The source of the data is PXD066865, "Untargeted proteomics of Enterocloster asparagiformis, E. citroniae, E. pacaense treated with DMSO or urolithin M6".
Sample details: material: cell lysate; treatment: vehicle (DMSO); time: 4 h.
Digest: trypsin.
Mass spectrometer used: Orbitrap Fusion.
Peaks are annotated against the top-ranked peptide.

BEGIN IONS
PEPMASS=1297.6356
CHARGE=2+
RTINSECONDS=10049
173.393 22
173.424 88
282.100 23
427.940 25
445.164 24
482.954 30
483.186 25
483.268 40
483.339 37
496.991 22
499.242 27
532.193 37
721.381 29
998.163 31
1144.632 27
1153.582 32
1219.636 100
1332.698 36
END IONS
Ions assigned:
y7	721.381
y12	1219.636
y13 +L	1332.698
PGMMD internal	532.193
Peptide candidates:
#1 ASMPGMMDTILNLGLNDVAVEGFAK	60%
Observed mass: 2593.257 Da